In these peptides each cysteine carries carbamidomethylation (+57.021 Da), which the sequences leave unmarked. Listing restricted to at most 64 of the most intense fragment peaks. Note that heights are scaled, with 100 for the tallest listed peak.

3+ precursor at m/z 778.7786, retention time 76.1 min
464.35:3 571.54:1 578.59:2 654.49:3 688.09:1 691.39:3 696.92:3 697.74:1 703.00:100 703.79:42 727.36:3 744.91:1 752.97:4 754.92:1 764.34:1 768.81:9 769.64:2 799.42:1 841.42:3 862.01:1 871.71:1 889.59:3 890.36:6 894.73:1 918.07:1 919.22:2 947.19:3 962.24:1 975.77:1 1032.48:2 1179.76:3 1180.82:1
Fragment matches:
| m/z | ion |
|---|---|
| 654.49 | y6 |
| 1179.76 | y11 |
| 768.81 | y14²⁺ |
| 889.59 | y16²⁺ |
| 947.19 | y17²⁺ |
| 703.00 | y19³⁺ |
| 578.59 | b10²⁺ |
| 919.22 | b17²⁺ |
| 1180.82 | y11 13C |
Best hit: IDGRDLETVRPIVSEVGLLPR 90%
Chemical formula: C102H176N30O32 | Calculated monoisotopic mass: 2333.3067 Da | Bond coverage: 7 of 20 | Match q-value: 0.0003

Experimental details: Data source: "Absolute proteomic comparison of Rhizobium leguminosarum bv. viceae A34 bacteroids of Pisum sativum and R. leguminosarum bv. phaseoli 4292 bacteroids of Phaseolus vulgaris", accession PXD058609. Conditions of this sample: material: root nodule bacteroids. The digest was prepared with trypsin. Which instrument and fragmentation? LTQ Orbitrap and CID. Fragment tolerance: 0.5 m/z.